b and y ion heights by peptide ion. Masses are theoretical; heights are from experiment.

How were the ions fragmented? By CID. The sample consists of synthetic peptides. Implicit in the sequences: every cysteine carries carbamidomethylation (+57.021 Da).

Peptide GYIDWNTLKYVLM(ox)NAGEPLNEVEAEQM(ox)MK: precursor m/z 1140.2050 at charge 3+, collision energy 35
	425.189[30] "y3"
	441.688[10] "y7^2"
	449.203[10] "b4"
	546.280[20] "b9^2"
	553.247[80] "y4"
	612.765[30] "y10^2"
	627.811[20] "b10^2"
	635.282[40] "b5"
	669.307[40] "y11^2"
	677.346[30] "b11^2"
	682.290[100] "y5"
	717.834[380] "y12^2"
	733.888[20] "b12^2"
	749.325[20] "b6"
	753.327[160] "y6"
	782.355[50] "y13^2"
	807.405[50] "b13^2"
	810.866[50] "y14^2"
	846.384[60] "y15^2"
	850.373[40] "b7"
	864.427[90] "b14^2"
	882.370[260] "y7"
	899.945[410] "b15^2"
	903.406[70] "y16^2"
	928.456[100] "b16^2"
	963.457[80] "b8"
	976.924[90] "y17^2"
	981.438[210] "y8"
	992.977[210] "b17^2"
	1033.466[200] "y18^2"
	1041.504[60] "b18^2"
	1083.000[90] "y19^2"
	1091.552[80] "b9"
	1098.046[130] "b19^2"
	1110.481[180] "y9"
	1155.067[10] "b20^2"
	1164.531[50] "y20^2"
	1219.589[150] "b21^2"
	1224.524[200] "y10"
	1228.579[80] "y21^2"
	1254.615[90] "b10"
	1269.123[80] "b22^2"
	1285.121[40] "y22^2"
	1333.644[140] "b23^2"
	1335.645[50] "y23^2"
	1337.608[60] "y11"
	1353.684[200] "b11"
	1369.162[40] "b24^2"
	1392.666[90] "y24^2"
	1433.684[170] "b25^2"
	1434.660[1000] "y12"
	1466.768[130] "b12"
	1485.706[40] "y25^2"
	1497.713[90] "b26^2"
	1543.219[20] "y26^2"
	1563.703[80] "y13"
	1571.231[40] "b27^2"
	1599.761[10] "y27^2"
	1613.803[80] "b13"
	1620.724[210] "y14"
	1636.751[60] "b28^2"
	1681.293[10] "y28^2"
	1691.761[20] "y15"
	1727.846[20] "b14"
	1798.883[40] "b15"
	1805.804[20] "y16"
	1855.905[20] "b16"
	1984.947[110] "b17"

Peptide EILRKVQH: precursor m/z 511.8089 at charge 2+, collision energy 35
	156.077[350] "y1"
	243.134[30] "b2"
	284.135[60] "y2"
	356.218[20] "b3"
	383.204[50] "y3"
	390.746[130] "y6^2"
	434.274[320] "b7^2"
	447.288[240] "y7^2"
	512.319[20] "b4"
	640.414[120] "b5"
	667.400[30] "y5"
	739.482[290] "b6"
	780.484[50] "y6"
	867.541[1000] "b7"

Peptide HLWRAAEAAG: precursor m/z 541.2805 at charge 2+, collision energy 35
	251.150[190] "b2"
	368.206[40] "b6^2"
	432.727[170] "b7^2"
	437.230[20] "b3"
	468.246[730] "b8^2"
	472.751[30] "y9^2"
	503.764[1000] "b9^2"
	593.331[20] "b4"
	645.331[50] "y7"
	664.368[10] "b5"
	735.405[50] "b6"
	831.411[520] "y8"
	864.448[70] "b7"
	935.485[60] "b8"
	944.495[110] "y9"

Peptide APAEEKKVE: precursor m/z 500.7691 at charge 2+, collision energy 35
	148.060[30] "y1"
	169.097[60] "b2"
	240.134[40] "b3"
	247.129[90] "y2"
	369.177[70] "b4"
	375.224[90] "y3"
	377.708[40] "b7^2"
	381.206[20] "y6^2"
	416.724[290] "y7^2"
	427.243[560] "b8^2"
	465.251[1000] "y8^2"
	626.314[70] "b6"
	632.361[140] "y5"
	754.409[130] "b7"
	761.404[90] "y6"
	832.441[180] "y7"
	853.478[80] "b8"

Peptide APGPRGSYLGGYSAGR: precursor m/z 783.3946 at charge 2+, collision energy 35
	303.178[39] "y3"
	390.210[104] "y4"
	450.240[39] "b9^2"
	472.235[169] "y9^2"
	478.751[39] "b10^2"
	479.272[117] "b5"
	507.262[104] "b11^2"
	515.751[26] "y10^2"
	536.294[78] "b6"
	544.262[39] "y11^2"
	553.273[143] "y5"
	588.793[65] "b12^2"
	610.294[130] "y6"
	622.313[39] "y12^2"
	623.326[247] "b7"
	632.309[117] "b13^2"
	667.316[493] "y7"
	670.839[753] "y13^2"
	696.339[156] "b15^2"
	699.350[987] "y14^2"
	747.876[416] "y15^2"
	786.389[52] "b8"
	899.473[260] "b9"
	943.463[364] "y9"
	956.495[208] "b10"
	1013.516[247] "b11"
	1030.495[208] "y10"
	1087.517[1000] "y11"
	1176.580[377] "b12"
	1263.612[130] "b13"
	1334.649[182] "b14"
	1391.670[377] "b15"

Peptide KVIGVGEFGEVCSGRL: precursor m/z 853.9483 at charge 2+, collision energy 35
	288.203[20] "y2"
	341.255[80] "b3"
	345.224[30] "y3"
	398.276[30] "b4"
	432.257[80] "y4"
	439.213[10] "y8^2"
	444.253[20] "b9^2"
	497.345[230] "b5"
	508.774[20] "b10^2"
	512.748[20] "y9^2"
	554.366[60] "b6"
	558.308[20] "b11^2"
	577.269[10] "y10^2"
	592.287[310] "y5"
	605.780[20] "y11^2"
	638.324[30] "b12^2"
	655.314[70] "y12^2"
	681.840[30] "b13^2"
	683.409[180] "b7"
	691.356[290] "y6"
	710.350[40] "b14^2"
	740.367[400] "y14^2"
	788.401[560] "b15^2"
	789.901[310] "y15^2"
	820.398[160] "y7"
	830.477[200] "b8"
	877.420[350] "y8"
	887.499[50] "b9"
	1016.541[100] "b10"
	1024.488[560] "y9"
	1115.609[150] "b11"
	1153.531[130] "y10"
	1210.552[1000] "y11"
	1275.640[50] "b12"
	1309.620[160] "y12"
	1362.672[20] "b13"
	1366.642[480] "y13"
	1419.694[30] "b14"
	1479.726[240] "y14"
	1578.794[120] "y15"

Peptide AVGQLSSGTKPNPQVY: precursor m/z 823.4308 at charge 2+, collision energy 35
	356.193[20] "b4"
	469.277[70] "b5"
	506.261[130] "y4"
	556.309[40] "b6"
	619.330[20] "b13^2"
	620.304[10] "y5"
	643.341[40] "b7"
	683.360[160] "b14^2"
	700.362[40] "b8"
	709.867[20] "y13^2"
	717.357[240] "y6"
	732.894[1000] "b15^2"
	738.378[60] "y14^2"
	801.410[70] "b9"
	845.452[120] "y7"
	929.505[320] "b10"
	946.499[50] "y8"
	1003.521[150] "y9"
	1090.553[140] "y10"
	1140.601[240] "b12"
	1177.585[220] "y11"
	1237.654[10] "b13"
	1290.669[70] "y12"
	1365.712[20] "b14"